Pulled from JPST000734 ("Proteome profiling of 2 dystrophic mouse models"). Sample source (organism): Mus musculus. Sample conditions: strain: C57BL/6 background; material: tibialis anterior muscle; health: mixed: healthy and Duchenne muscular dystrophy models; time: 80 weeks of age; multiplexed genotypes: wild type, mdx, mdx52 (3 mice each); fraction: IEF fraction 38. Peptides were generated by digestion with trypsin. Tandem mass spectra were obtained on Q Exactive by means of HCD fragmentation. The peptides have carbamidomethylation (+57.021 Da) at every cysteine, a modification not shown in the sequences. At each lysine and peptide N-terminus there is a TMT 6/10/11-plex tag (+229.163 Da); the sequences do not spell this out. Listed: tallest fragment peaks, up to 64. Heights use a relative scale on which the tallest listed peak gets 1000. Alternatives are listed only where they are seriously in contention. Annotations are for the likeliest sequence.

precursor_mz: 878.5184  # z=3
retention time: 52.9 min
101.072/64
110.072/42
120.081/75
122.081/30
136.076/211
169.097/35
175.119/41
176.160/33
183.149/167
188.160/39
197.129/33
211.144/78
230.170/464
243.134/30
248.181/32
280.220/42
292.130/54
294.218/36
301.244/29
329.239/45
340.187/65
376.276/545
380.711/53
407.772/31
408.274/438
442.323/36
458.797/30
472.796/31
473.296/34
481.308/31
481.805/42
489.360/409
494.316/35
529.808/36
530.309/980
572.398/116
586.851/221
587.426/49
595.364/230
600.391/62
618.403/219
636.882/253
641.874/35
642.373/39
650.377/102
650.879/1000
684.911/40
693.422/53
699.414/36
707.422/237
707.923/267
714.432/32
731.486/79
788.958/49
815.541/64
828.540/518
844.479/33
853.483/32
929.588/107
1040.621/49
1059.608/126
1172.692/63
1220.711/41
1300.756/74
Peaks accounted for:
  376.276 y1 +K
  489.360 y2 +L
  618.403 y3 +E
  731.486 y4 +L
  828.540 y5 +P
  929.588 y6 +T
  1220.711 y8 +YQ
  587.426 b1 +K
  294.218 b1^2+
  815.541 b3 +LD
  408.274 b3^2+
  472.796 b4^2+ +E
  1059.608 b5 +D
  530.309 b5^2+
  1172.692 b6 +L
  586.851 b6^2+
  1300.756 b7 +Q
  650.879 b7^2+
  707.422 b8^2+ +L
  788.958 b9^2+ +Y
  600.391 y3-H2O
  1040.621 y7-NH3
  641.874 b7-H2O^2+
  183.149 internal PL-CO
  211.144 internal PL
  243.134 internal LE
  292.130 internal YQ
  340.187 internal PLE
  101.072 imm. Q
  136.076 imm. Y
  230.170 intact tag
  473.296 b4^2+ iso1
  642.373 b7-H2O^2+ iso1
  707.923 b8^2+ iso1
Peptide call: KLDEDLQLYQTPLELK
Posterior probability: 0.99
Modified residues: only the fixed ones | Chemical formula: C112[13C]12H204N23[15N]3O35 | Calculated monoisotopic mass: 2632.5296 Da | Bond coverage: 14 of 15 | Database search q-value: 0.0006 | Protein: Nuclear pore complex protein Nup98-Nup96 (Nup98, Q6PFD9) | Organism: Mus musculus | Measured neutral mass: 2632.533 Da